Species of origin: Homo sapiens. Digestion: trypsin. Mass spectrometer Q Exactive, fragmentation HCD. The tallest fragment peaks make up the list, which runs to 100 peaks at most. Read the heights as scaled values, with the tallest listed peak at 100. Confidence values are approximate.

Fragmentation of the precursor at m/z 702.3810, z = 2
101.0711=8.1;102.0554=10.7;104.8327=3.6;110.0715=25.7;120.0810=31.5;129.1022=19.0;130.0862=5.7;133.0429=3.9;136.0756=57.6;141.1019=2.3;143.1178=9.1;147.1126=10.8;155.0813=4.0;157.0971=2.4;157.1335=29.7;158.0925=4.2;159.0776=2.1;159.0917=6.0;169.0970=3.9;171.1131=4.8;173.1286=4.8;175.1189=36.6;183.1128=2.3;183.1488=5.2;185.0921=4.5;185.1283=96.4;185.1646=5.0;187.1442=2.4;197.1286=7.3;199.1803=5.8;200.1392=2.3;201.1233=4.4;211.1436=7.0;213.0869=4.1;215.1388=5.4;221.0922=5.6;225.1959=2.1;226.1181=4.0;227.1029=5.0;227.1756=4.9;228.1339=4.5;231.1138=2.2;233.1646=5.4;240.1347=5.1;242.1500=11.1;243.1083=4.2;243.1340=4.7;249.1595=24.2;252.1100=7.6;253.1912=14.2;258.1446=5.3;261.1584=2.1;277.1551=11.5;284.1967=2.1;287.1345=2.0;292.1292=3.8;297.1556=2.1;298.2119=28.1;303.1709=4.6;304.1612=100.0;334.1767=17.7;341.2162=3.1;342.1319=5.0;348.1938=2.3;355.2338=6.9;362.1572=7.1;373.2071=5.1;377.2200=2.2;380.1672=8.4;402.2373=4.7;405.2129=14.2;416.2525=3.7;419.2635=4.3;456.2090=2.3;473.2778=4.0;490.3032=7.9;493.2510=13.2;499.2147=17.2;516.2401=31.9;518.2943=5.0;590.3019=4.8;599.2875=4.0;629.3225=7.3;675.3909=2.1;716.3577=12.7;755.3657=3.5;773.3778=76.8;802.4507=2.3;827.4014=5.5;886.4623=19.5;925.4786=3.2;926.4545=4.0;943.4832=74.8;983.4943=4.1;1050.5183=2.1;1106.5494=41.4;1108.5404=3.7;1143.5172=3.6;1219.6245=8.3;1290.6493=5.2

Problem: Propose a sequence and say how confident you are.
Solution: IALYGLGSIPDER
How sure: secure
Runners-up: -

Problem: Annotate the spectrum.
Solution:
immonium E	102.0554
immonium Y	136.0756
GL-CO internal	143.1178
a2	157.1335
y1-NH3	158.0925
GL internal	171.1131
SI-CO internal	173.1286
y1	175.1189
SI-H2O internal	183.1128
IP-CO internal	183.1488
PD-CO internal	185.0921
b2	185.1283
SI internal	201.1233
IP internal	211.1436
PD internal	213.0869
YG internal	221.0922
GLG internal	228.1339
LGS-H2O internal	240.1347
LY-CO internal	249.1595
LGS internal	258.1446
LY internal	277.1551
y2-NH3	287.1345
b3	298.2119
y2	304.1612
LYG internal	334.1767
PDE internal	342.1319
ALY internal	348.1938
ALYG internal	405.2129
a5	490.3032
y4-NH3	499.2147
y4	516.2401
b5	518.2943
y5	629.3225
y6	716.3577
y7-H2O	755.3657
y7	773.3778
y8	886.4623
y9-H2O	925.4786
y9-NH3	926.4545
y9	943.4832
y10	1106.5494
y11	1219.6245